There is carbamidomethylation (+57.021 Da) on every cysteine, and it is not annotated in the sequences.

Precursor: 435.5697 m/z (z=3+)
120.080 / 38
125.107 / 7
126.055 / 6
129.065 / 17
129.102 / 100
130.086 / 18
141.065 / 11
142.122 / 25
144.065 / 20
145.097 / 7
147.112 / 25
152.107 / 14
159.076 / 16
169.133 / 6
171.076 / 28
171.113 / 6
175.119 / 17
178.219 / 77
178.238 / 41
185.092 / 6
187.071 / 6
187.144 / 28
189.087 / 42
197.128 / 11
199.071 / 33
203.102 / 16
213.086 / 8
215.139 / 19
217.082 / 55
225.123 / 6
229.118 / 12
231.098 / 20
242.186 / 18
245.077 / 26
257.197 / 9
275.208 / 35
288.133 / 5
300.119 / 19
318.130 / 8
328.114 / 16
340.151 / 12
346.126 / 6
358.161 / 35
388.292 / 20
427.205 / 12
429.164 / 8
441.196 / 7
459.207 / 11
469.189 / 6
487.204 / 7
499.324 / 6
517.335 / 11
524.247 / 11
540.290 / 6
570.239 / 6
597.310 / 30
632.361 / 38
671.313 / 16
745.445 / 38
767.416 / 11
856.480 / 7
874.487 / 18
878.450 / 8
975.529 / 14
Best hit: LTDTELDELKK
Confidence: 99%
Runners-up: -
Elemental formula: C56H97N13O22
Precursor mass error: +0.1 ppm
Bond coverage: 9 of 10
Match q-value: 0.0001
Order not shown by the fragments: L1-T2
Peak annotations: 147.11: y1; 275.21: y2; 388.29: y3; 517.34: y4; 632.36: y5; 745.45: y6; 874.49: y7; 975.53: y8; 215.14: b2; 129.10: y1-H2O; 130.09: y1-NH3; 257.20: y2-H2O; 499.32: y4-H2O; 856.48: y7-H2O; 197.13: b2-H2O; 187.14: a2; 300.12: internal TDT-H2O; 318.13: internal TDT; 328.11: internal DTE-H2O; 340.15: internal ELD-H2O; 346.13: internal DTE; 358.16: internal ELD; 459.21: internal DTEL; 487.20: internal ELDE

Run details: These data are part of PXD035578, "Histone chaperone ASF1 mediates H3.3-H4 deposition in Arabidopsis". The biological material was derived from Arabidopsis thaliana. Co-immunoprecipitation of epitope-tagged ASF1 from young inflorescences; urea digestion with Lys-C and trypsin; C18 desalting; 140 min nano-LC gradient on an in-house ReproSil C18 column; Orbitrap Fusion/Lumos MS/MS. The sample: strain: Col-0; method: IP-MS, 140 min gradient, Orbitrap. Protease for the digest: trypsin. Fragmentation used: HCD.